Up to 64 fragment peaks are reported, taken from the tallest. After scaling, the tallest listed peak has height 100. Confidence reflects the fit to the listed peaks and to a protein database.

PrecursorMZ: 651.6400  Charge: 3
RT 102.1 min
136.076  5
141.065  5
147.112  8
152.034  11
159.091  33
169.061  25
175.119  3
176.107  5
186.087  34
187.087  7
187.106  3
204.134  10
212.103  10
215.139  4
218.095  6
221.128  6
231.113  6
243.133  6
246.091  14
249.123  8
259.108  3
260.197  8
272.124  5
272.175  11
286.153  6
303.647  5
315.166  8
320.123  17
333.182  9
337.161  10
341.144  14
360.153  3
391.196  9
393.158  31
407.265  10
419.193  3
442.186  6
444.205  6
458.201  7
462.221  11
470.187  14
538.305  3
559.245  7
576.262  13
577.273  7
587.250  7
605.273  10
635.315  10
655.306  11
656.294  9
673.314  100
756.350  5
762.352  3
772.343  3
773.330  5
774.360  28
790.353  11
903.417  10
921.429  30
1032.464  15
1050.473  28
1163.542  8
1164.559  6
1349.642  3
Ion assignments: y1+ 147.11; immonium W 159.09; b2-NH3+ 169.06; b2+ 186.09; y2-NH3+ 187.11; y2+ 204.13; int(PN) 212.10; int(IE-CO) 215.14; int(FT-CO) 221.13; int(FT-H2O) 231.11; int(IE) 243.13; int(FT) 249.12; int(GDV) 272.12; int(VW) 286.15; y3-H2O+ 315.17; int(FGD) 320.12; y6++ 337.16; int(PNE) 341.14; int(FGDV) 419.19; y4-H2O+ 444.21; int(GDVW) 458.20; y4+ 462.22; int(PNEE) 470.19; y5+ 576.26; b6-NH3+ 587.25; y6-H2O+ 655.31; y6-NH3+ 656.29; y6+ 673.31; y7-H2O+ 756.35; a7+ 762.35; b7-H2O+ 772.34; b7-NH3+ 773.33; y7+ 774.36; b7+ 790.35; y8-H2O+ 903.42; y8+ 921.43; y9+ 1050.47; y11+ 1349.64
Likeliest peptide: GQFGDVWIEFTPNEEGK, probability 0.99
Chemical formula: C89H125N21O29; Mass error: +1.5 ppm; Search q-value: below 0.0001; From protein: Elongation factor G (fusA, Q8DVV4); Measured neutral mass: 1951.898 Da; Order not shown by the fragments: G1-Q2, F3-V6

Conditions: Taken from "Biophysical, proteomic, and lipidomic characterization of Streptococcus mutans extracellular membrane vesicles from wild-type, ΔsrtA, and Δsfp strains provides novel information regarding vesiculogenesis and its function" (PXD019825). Sample organism: Streptococcus mutans serotype C. Sample conditions: material: cytoplasmic membrane; medium: Terleckyj defined medium; genotype: srtA deletion. Peptides were generated by digestion with trypsin. Measurements were performed with Q Exactive HF as the instrument.